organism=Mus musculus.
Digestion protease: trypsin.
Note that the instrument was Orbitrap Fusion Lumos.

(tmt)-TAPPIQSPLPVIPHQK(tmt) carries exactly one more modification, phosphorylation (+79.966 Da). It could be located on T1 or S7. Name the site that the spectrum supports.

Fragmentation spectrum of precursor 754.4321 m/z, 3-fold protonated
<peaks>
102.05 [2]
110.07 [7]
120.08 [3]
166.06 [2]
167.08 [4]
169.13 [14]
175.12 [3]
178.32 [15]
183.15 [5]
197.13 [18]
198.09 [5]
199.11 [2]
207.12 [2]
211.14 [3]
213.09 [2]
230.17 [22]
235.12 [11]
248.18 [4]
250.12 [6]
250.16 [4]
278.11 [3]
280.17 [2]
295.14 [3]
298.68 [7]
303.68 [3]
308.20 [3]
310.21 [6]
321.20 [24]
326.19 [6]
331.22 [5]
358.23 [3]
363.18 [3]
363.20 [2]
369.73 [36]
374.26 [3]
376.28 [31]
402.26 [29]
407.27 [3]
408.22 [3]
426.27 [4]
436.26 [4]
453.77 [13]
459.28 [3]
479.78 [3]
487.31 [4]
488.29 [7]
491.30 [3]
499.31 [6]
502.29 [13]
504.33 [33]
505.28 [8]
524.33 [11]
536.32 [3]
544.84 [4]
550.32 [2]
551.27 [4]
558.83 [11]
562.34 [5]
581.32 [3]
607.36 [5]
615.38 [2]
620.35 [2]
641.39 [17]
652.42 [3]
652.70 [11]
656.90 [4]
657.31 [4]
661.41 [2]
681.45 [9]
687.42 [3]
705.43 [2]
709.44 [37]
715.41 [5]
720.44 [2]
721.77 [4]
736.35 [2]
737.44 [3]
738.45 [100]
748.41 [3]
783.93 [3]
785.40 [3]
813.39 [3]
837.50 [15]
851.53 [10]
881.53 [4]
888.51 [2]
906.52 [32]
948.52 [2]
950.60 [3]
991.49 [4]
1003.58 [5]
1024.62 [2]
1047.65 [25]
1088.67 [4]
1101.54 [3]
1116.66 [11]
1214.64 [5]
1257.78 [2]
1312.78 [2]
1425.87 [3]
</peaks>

Modification site S7, peptide (tmt)-TAPPIQS(ph)PLPVIPHQK(tmt). The observation of b2 at 402.26, b5 at 709.44 and b6 at 837.50 is consistent with S7 and inconsistent with T1.

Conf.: near certain
Peak assignments:
110.07: H immonium
169.13: int PV-CO
183.15: int PI-CO
197.13: int PV
207.12: int PH-CO
211.14: int PI
230.17: tag ion
235.12: int PH
308.20: int PPI
310.21: int LPV
321.20: y3 2+
331.22: b1
363.18: int PHQ
369.73: y4 2+
374.26: a2
376.28: y1
402.26: b2
407.27: int PLPV
426.27: y5 2+
436.26: int PPIQ
487.31: y2-NH3
499.31: b3
504.33: y2
524.33: y7 2+
641.39: y3
681.45: a5
709.44: b5
720.44: y4-H2O
721.77: precursor-H3PO4 3+
738.45: y4
837.50: b6
851.53: y5
881.53: y14-H3PO4 2+
906.52: b7-H3PO4
950.60: y6
1003.58: b8-H3PO4
1047.65: y7
1116.66: b9-H3PO4
1214.64: b9
1257.78: y9
1312.78: b11-H3PO4
1425.87: b12-H3PO4